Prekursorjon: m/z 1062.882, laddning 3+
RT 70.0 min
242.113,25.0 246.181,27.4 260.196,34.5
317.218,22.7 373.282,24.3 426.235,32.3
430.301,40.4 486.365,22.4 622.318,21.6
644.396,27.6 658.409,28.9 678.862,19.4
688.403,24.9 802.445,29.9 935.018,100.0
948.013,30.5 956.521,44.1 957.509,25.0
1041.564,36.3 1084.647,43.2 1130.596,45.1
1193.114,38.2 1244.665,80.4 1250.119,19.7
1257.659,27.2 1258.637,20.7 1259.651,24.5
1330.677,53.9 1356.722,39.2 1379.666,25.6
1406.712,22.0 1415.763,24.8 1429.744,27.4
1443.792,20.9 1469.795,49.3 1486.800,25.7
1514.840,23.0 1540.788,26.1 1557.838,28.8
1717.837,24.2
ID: KTFPTINPATGEVIC[Carbamidomethyl]QVAEGDKADVDLAVK
Confidence in the match: 90%
Explained intensity: 46%
Backbone bonds with an ion: 13 of 29
From protein: aldehyde dehydrogenase (NAD(+)) (DPMN_103504, A0A9D4HA63)
Protein positions: 55-84
Species: Dreissena polymorpha
Observed mass: 3185.624 Da
Residues the ladder does not order: K1-I6, P8-E12, C15-Q16, G20-D24, V25-D26, V29-K30
Explained peaks: y2 at 246.181, y3 at 317.218, internal PTIN at 426.235, y4 at 430.301, y6 at 644.396, b13++ at 678.862, b6 at 688.403, b7 at 802.445, y11 at 1130.596, y23++ at 1193.114, y24++ at 1250.119, b12 at 1257.659, y12 at 1259.651, y13 at 1330.677, b13 at 1356.722, y14 at 1429.744, b14 at 1469.795, y15-NH3 at 1540.788, y16 at 1717.837

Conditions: Sample: Dreissena polymorpha. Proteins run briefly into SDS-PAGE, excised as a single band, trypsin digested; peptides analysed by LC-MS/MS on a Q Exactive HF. Cleavage enzyme: trypsin.